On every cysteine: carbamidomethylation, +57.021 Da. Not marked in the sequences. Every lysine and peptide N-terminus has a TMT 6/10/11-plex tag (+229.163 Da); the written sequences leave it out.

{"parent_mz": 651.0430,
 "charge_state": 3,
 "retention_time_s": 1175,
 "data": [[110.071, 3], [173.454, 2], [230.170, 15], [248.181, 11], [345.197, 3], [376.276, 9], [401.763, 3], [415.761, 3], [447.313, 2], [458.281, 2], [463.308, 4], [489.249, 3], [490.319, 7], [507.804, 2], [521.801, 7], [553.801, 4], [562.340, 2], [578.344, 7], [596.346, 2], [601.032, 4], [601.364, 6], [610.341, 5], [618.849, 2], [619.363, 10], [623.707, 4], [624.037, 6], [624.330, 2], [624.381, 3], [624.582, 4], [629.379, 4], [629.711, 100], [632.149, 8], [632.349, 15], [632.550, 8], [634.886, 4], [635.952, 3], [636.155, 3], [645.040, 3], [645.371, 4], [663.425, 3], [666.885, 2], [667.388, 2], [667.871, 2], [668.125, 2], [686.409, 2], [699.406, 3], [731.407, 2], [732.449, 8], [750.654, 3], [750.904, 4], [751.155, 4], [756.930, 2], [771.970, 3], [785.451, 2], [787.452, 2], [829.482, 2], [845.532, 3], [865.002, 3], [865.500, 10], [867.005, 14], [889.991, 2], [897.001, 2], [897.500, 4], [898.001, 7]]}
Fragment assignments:
- 376.276: y1 +K
- 490.319: y2 +N
- 619.363: y3 +E
- 732.449: y4 +L
- 845.532: y5 +L
- 345.197: b1 +D
- 415.761: b3^2+ +KQ
- 553.801: b5^2+ +M[Oxidation]E
- 610.341: b6^2+ +L
- 666.885: b7^2+ +L
- 731.407: b8^2+ +E
- 629.711: parent-CH4SO^3+
- 645.040: parent-H2O^3+
- 645.371: parent-NH3^3+
- 230.170: cleaved tag
- 667.388: b7^2+ isotope
Hits:
#1 DKQM[Oxidation]ELLENK 99%
Formula: C76[13C]12H150N17[15N]3O26S
Theoretical neutral mass: 1950.1064 Da
Share of listed intensity explained: 47%
Bonds covered: 7 of 9
Protein match: Protein HTATIP2 (HTATIP2, Q9BUP3)
Protein's organism: Homo sapiens

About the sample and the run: The analysed material came from Homo sapiens. Recorded for this sample: material: sperm from semen; clinical group: normal. Proteolysis: trypsin. Fragmentation was carried out by HCD, with Orbitrap Fusion as the instrument.